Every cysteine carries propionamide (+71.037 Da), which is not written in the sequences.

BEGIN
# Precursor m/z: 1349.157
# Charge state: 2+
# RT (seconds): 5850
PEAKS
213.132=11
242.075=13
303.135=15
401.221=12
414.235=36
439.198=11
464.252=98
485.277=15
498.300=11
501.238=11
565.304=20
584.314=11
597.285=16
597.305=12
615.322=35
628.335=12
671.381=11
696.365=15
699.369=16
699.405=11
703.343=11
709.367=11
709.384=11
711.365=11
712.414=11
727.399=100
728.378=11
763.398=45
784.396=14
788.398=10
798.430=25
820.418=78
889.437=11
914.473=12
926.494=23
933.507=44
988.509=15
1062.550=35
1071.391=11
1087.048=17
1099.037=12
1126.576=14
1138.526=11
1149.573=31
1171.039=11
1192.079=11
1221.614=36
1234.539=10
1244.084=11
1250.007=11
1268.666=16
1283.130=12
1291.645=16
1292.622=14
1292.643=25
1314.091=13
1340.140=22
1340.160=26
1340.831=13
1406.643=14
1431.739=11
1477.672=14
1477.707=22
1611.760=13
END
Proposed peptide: VTNGELLAQYMADAASELGPTTPYGK (99%)
PTMs: none
Elemental formula: C118H185N29O41S
Calculated monoisotopic mass: 2696.3003 Da
Bonds covered: 15 of 25
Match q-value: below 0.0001
Source protein: Endophilin-B2 (SH3GLB2, Q9NR46)
Residues: 88-113
Neutral mass: 2696.299 Da
Annotated peaks:
mz,ion
464.252,y4
501.238,b5
565.304,y5
597.285,b6-NH3
699.405,a7
709.384,b7-H2O
727.399,b7
763.398,y7
798.430,b8
820.418,y8
926.494,b9
933.507,y9
1062.550,y10
1099.037,y21^2+
1149.573,y11
1192.079,y23^2+
1291.645,b12
1292.643,b12 isotope
1340.160,p-H2O^2+
1406.643,b13
1477.707,b14

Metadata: Sample species: Homo sapiens. Experimental condition: material: cerebral cortex; clinical group: chronic traumatic encephalopathy; extract: sarkosyl-insoluble fraction. enzyme=trypsin. Spectra from timsTOF Pro.